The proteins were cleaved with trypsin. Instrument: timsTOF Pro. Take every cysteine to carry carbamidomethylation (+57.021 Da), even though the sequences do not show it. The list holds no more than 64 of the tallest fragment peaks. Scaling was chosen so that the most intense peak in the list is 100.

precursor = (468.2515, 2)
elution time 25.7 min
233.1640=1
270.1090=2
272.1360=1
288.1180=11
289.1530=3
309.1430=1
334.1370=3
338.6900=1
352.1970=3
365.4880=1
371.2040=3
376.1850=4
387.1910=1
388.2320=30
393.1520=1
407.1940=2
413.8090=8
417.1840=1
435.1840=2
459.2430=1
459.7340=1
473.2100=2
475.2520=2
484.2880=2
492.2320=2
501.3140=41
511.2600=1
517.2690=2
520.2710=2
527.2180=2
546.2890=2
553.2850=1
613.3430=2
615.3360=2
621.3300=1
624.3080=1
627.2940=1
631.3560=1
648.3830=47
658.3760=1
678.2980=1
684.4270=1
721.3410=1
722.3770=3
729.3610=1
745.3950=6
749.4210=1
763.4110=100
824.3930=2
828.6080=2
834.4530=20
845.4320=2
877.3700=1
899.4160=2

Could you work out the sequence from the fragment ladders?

Charge 2+ and m/z 468.2515 put the neutral mass of the precursor at 934.488 Da.

y ions in order from the C-terminus, measured from water plus a proton (19.018):
y? 388.2320: +369.2142 = an open gap
y? 501.3140: +113.0820 = L/I
y? 648.3830: +147.0690 = F
y? 763.4110: +115.0280 = D
y? 834.4530: +71.0420 = A
Delta mass, final y ion to intact peptide (MH+): 101.04 = T

Beginning at a proton (1.007), read the b ions from the N-terminus:
b? 288.1180: +287.1107 = a gap that could be T + W
b? 435.1840: +147.0660 = F

These singly charged ions give only part of the sequence: TADFL[369.2142 Da]. Each L may be isoleucine.

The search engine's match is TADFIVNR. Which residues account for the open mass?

369.2142 Da is VNR, whose residues add up to 369.212.
Its calculated mass is 934.487 Da, and the precursor gives 934.488.

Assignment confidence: 99%
Fragment matches:
* 270.1090 = b3-H2O
* 272.1360 = y2-NH3
* 288.1180 = b3
* 334.1370 = int ADF
* 371.2040 = y3-NH3
* 376.1850 = int DFI
* 388.2320 = y3
* 407.1940 = a4
* 417.1840 = b4-H2O
* 435.1840 = b4
* 459.2430 = p-H2O++
* 459.7340 = p-NH3++
* 475.2520 = int DFIV
* 484.2880 = y4-NH3
* 501.3140 = y4
* 631.3560 = y5-NH3
* 648.3830 = y5
* 745.3950 = y6-H2O
* 763.4110 = y6
* 834.4530 = y7